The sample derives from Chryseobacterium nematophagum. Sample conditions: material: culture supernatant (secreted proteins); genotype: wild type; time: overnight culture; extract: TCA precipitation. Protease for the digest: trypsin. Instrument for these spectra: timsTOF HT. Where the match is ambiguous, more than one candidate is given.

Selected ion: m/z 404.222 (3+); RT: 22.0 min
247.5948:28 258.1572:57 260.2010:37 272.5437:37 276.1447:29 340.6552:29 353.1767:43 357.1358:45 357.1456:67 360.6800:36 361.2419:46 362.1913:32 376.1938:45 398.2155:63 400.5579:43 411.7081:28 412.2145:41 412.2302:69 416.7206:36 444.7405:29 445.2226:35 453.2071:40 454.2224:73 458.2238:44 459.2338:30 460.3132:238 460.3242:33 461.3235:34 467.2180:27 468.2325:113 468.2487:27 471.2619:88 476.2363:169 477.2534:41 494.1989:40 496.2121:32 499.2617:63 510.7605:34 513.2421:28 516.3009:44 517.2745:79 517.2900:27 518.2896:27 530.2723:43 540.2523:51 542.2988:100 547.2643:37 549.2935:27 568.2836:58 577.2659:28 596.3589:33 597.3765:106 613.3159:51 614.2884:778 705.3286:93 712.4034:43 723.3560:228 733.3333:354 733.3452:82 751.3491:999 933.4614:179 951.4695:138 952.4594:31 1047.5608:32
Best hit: TRPGSDHVTLK, secure
Matched intensity: 65%
Bonds covered: 7 of 10
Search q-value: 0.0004
Annotation: b2 258.1572 | y2 260.2010 | y3 361.2419 | parent-H2O+++ 398.2155 | b4 412.2302 | int DHVT 453.2071 | y4 460.3132 | y9-H2O++ 468.2487 | b9++ 476.2363 | y9++ 477.2534 | int PGSDH 494.1989 | b5 499.2617 | y5 597.3765 | b6 614.2884 | y6 712.4034 | a7 723.3560 | b7-H2O 733.3333 | b7 751.3491 | b9-H2O 933.4614 | b9 951.4695